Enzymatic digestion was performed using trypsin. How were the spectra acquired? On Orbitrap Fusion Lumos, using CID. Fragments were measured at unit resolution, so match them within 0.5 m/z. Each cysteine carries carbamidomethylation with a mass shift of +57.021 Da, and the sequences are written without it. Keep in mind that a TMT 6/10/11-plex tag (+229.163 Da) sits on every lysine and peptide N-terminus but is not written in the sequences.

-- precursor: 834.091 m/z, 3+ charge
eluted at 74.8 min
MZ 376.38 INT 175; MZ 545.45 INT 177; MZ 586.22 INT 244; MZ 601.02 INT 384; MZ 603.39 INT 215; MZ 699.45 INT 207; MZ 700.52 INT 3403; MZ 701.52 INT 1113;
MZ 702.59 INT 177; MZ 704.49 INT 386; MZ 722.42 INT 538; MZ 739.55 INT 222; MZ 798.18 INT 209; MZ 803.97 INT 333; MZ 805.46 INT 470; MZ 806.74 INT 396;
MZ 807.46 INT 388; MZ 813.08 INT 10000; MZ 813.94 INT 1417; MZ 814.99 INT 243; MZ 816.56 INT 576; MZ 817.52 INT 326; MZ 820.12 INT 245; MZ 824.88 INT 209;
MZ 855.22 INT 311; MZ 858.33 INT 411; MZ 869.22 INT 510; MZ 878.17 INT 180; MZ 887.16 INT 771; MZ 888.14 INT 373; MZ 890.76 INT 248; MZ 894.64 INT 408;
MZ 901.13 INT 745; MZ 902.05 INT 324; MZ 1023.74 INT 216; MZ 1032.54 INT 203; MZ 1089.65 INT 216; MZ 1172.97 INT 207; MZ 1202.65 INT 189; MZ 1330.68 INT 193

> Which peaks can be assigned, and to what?
700.52 is y4 | 701.52 is y4 iso1 | 901.13 is b13^2 | 816.56 is y12^2 | 722.42 is b4 | 894.64 is y6 | 704.49 is b4-18 | 803.97 is b11^2 | 739.55 is b10^2 | 1023.74 is y7 | 1089.65 is b7 | 603.39 is y3 | 1032.54 is b6 | 1330.68 is b9 | 1202.65 is b8 | 376.38 is y1

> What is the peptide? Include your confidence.
ETFDM[Oxidation]YGIQFEGHPNLK
Posterior probability: 99%

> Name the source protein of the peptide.
NAD(P)H-quinone oxidoreductase subunit J (ndhJ, Q31P07), residues 127 to 143; number of other genes with the same peptide: 1.

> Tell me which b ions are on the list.
b4, b6, b7, b8, b9, b10, b11 and b13.

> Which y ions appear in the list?
y1, y3, y4, y6, y7 and y12.